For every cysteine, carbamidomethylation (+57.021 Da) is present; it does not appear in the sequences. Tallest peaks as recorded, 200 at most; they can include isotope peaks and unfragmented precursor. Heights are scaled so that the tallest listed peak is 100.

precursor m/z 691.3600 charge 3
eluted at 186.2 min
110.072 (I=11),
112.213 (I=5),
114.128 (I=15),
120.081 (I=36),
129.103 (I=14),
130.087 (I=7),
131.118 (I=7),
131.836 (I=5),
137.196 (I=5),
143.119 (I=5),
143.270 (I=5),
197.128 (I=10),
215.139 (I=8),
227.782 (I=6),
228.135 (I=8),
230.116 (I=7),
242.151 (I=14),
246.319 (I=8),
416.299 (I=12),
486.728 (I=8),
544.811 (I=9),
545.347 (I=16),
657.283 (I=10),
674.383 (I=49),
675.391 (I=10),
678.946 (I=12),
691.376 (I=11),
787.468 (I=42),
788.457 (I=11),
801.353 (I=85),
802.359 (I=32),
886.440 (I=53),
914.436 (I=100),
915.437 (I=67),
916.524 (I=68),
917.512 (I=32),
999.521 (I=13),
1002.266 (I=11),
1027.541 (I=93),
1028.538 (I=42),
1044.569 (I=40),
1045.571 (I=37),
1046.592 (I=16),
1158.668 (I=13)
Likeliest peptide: GAREENSGLLQELEELRK at M+1
Probability: 0.60
Other candidates: GAREENSGLLQ[+0.9840]ELEELRK (0.30)
Either deamidation, or the instrument picked a heavier isotope.
Protein match: CAP-Gly domain-containing linker protein 1 (CLIP1, P30622); Neutral mass: 2071.058 Da (M+1 peak)
Ion assignments, assuming the first:
y1-18	129.103
y1-17	130.087
LQ internal	242.151
y3	416.299
y4	545.347
y5	674.383
y5 iso1	675.391
y6	787.468
b8	801.353
b8 iso1	802.359
a9	886.440
b9	914.436
b9 iso1	915.437
y7	916.524
y8-17	1027.541
y8-17 iso1	1028.538
y8	1044.569
y8 iso1	1045.571

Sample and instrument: Origin (species): Homo sapiens. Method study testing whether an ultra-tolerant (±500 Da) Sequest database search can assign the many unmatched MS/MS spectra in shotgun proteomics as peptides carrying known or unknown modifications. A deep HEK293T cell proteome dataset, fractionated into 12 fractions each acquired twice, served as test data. The sample: strain: HEK293T; material: cells; method: Q Exactive, data-dependent MS/MS. The enzyme used for digestion was trypsin. The technique used to fragment the peptides was HCD.